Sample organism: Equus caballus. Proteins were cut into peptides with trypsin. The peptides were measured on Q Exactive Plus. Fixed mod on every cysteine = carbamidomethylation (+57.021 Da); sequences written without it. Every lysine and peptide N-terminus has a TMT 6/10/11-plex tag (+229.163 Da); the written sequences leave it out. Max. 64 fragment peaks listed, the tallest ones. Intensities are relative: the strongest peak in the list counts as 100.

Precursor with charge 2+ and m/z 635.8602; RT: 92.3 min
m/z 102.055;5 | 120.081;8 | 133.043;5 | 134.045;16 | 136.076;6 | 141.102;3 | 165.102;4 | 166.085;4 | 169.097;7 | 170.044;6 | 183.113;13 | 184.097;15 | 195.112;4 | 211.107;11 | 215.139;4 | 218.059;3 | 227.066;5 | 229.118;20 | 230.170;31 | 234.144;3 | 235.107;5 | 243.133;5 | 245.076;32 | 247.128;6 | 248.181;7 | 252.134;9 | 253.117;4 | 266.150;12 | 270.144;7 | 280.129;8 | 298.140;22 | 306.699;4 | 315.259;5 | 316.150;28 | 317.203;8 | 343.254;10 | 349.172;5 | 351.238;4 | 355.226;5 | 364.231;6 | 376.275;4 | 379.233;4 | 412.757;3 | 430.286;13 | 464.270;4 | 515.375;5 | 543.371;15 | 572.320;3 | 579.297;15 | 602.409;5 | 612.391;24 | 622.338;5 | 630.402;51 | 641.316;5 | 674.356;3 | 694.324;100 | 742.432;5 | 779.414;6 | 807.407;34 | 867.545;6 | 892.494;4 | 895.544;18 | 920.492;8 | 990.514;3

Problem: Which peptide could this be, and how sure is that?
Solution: LSLSPPAIED
P(correct): 0.99

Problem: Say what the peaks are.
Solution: 134.045: y1 | 641.316: y6 | 343.254: b1 | 430.286: b2 | 543.371: b3 | 630.402: b4 | 895.544: b7 | 245.076: y2-H2O | 612.391: b4-H2O | 315.259: a1 | 515.375: a3 | 602.409: a4 | 867.545: a7 | 266.150: int(PPA) | 379.233: int(PPAI) | 102.055: immonium E | 230.170: whole tag

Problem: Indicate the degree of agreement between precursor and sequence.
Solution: The expected m/z is 635.8582, making the error +3.1 ppm.